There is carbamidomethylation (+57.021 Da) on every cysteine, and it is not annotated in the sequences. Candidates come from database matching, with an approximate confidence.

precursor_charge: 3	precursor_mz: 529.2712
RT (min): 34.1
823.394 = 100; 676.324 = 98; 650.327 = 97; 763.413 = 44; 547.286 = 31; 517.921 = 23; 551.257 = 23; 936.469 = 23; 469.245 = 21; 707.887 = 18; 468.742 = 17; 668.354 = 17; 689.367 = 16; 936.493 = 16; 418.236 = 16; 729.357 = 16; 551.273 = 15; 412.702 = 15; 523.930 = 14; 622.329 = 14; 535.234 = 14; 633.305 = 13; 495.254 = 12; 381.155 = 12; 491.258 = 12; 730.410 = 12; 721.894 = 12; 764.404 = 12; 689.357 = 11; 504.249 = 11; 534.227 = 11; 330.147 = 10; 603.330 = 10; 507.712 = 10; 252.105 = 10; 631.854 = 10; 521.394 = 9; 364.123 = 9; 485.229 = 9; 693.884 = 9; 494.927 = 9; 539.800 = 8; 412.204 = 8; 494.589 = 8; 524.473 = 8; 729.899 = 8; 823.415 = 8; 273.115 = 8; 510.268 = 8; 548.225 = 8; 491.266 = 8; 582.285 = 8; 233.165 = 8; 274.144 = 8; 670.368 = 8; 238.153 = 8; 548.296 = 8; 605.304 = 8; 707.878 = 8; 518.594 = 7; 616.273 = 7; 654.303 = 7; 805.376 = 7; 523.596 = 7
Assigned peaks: 252.105: b2, 274.144: y4++, 330.147: y5-NH3++, 364.123: b3-NH3, 381.155: b3, 412.204: y6++, 418.236: y3, 468.742: y7++, 491.258: y12+++, 523.596: p-NH3+++, 534.227: b5-NH3, 547.286: y4, 551.257: b5, 603.330: y10++, 622.329: a6, 633.305: b6-NH3, 650.327: b6, 676.324: y5, 763.413: b7, 805.376: y6-H2O, 823.394: y6, 936.469: y7
Assignment: NHEIGVLFEERDK
Confidence in the match: 99%
PTMs: none; Chemical formula: C69H108N20O23; Calculated monoisotopic mass: 1584.7896 Da; Share of listed intensity explained: 56%; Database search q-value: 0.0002; Source protein: Phospholipase D-like domain-containing protein (NEF87_000212, A0ABY6HNF3); Species: Candidatus Lokiarchaeum; Measured neutral mass: 1584.792 Da; Order not shown by the fragments: I4-G5, R11-K13

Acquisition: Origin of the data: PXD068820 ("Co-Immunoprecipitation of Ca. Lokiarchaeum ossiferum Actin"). The material is from Candidatus Lokiarchaeum ossiferum. Recorded for this sample: material: formaldehyde-crosslinked cell lysate; treatment: anti-Lokiactin antibody pull-down; extract: immunoprecipitation, on-bead digest. enzyme=trypsin. Measurements were performed with timsTOF HT as the instrument.